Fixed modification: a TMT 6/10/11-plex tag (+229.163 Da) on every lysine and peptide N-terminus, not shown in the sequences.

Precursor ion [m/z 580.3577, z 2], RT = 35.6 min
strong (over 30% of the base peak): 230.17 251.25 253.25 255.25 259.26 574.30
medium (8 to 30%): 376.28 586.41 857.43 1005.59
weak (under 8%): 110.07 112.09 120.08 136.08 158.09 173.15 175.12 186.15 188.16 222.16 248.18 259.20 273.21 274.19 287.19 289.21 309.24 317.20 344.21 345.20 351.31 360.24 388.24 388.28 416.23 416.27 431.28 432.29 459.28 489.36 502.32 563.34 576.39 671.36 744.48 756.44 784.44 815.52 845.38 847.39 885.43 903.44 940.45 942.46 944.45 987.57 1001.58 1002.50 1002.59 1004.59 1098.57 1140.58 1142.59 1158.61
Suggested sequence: DAPASLK [90%]
Molecular formula: C46[13C]8H92N10[15N]2O15 | Calculated mass: 1158.7014 Da | Explained intensity: 18% | Bond coverage: 5 of 6 | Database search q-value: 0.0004 | From protein: Dolichyl-diphosphooligosaccharide--protein glycosyltransferase subunit 1 (KIW84_050278, A0A9D4WIR9) | Measured neutral mass: 1158.701 Da | Residues whose order the peaks leave open: P3-A4
Annotation: cleaved tag = 230.17 | a1 = 317.20 | b1 = 345.20 | y1 = 376.28 | a2 = 388.24 | b2 = 416.23 | y2 = 489.36 | y3 = 576.39 | b5 = 671.36 | y5 = 744.48 | a6 = 756.44 | b6 = 784.44 | y6 = 815.52

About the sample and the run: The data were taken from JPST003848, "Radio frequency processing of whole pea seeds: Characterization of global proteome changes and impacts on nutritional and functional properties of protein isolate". The sample analysed here came from Lathyrus oleraceus subsp. oleraceus. Sample conditions: material: seed protein isolate. Protease for the digest: trypsin. Recorded on Q Exactive.